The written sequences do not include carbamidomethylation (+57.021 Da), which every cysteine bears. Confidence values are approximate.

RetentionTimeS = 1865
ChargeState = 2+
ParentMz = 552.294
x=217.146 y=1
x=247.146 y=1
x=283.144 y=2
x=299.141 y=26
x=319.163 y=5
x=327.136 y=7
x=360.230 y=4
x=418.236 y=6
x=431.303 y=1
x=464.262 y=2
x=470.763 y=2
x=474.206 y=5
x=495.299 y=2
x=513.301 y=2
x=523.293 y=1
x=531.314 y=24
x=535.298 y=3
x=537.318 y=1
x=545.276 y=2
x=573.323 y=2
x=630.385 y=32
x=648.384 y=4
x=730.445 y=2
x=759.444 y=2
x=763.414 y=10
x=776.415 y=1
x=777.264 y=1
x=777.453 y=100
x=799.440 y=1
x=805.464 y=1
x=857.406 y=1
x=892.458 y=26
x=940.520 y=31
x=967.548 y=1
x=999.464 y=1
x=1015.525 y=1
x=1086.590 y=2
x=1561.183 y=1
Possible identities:
1. YYFVLVDGK | 99%
Calculated monoisotopic mass: 1102.5699 Da
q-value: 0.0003
Neutral mass: 1102.573 Da
Residues whose order the peaks leave open: D7-K9
Fragment matches:
247.146,int(FV)
299.141,a2
319.163,y3
327.136,b2
360.230,int(FVL)
418.236,y4
470.763,y8(2+)
474.206,b3
513.301,y5-H2O
523.293,int(YFVL)
531.314,y5
630.385,y6
759.444,y7-H2O
777.453,y7
940.520,y8

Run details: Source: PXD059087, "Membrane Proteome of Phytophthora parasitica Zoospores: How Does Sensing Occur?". In terms of species, the sample is from Phytophthora nicotianae. Sample details: material: zoospore flagella membrane fraction; time: zoospore stage; medium: V8 liquid medium, then 2% water agar for 7 days, zoospores released in water; extract: membrane-enriched (Mem-PER), SDS-PAGE gel band in-gel tryptic digest. Enzymatic digestion was performed using trypsin. Measurements were performed with timsTOF Pro as the instrument.